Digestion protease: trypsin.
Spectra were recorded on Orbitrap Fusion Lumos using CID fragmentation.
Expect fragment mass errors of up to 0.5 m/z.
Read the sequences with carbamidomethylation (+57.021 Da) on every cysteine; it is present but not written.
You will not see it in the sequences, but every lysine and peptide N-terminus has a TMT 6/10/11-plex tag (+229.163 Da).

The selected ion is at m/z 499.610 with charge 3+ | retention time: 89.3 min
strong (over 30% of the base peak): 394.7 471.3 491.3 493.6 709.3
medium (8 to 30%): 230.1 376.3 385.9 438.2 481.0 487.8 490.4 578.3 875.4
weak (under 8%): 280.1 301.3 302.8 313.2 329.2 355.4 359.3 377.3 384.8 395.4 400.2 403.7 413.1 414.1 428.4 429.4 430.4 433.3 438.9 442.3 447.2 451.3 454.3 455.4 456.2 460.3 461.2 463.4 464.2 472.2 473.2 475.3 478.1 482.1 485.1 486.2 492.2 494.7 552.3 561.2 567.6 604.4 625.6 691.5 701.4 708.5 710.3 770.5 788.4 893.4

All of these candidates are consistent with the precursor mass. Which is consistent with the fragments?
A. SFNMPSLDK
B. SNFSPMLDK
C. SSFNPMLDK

A fits best. How many b and y ions match? 12 for A, 7 for B and 5 for C.

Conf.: 99%
Ion assignments:
mz,ion
359.3,y1-17
376.3,y1
377.3,y1 isotope
385.9,y5-18(2+)
394.7,y5(2+)
403.7,b5(2+)
438.2,b6-18(2+)
460.3,y6(2+)
464.2,b2
491.3,y2
492.2,y2 isotope
493.6,parent-18(3+)
578.3,b3
604.4,y3
691.5,y4
709.3,b4
710.3,b4 isotope
770.5,y5-18
875.4,b6-18
893.4,b6